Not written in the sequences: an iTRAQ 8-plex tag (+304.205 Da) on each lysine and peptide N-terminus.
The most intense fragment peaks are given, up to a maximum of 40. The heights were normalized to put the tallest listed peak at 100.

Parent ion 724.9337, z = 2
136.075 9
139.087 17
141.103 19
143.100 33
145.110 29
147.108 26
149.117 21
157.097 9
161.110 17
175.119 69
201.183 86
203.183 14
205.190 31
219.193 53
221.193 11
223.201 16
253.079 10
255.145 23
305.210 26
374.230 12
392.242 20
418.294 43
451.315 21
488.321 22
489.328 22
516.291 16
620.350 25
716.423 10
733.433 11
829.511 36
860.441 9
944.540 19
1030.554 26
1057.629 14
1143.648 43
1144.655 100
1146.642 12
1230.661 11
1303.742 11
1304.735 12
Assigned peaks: y_1 = 175.119, y_4 = 488.321, y_6 = 716.423, y_7 = 829.511, y_8 = 944.540, y_9 = 1057.629, b_1 = 392.242, b_3 = 620.350, b_4 = 733.433, b_7-H2O = 1030.554, b_8-H2O = 1143.648, whole tag = 305.210
Leading candidate: SLDLVESLLR, probability 99%
Molecular formula: C57[13C]7H113N16[15N]O20
Mass error: -1.7 ppm
Matched intensity: 32%
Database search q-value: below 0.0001
Species: Acanthochromis polyacanthus
Residues whose order the peaks leave open: V5-E6, S7-L9

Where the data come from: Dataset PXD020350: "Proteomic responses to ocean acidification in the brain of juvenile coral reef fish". Species sampled: Acanthochromis polyacanthus. The protease here was trypsin. The spectra were recorded on Q Exactive HF.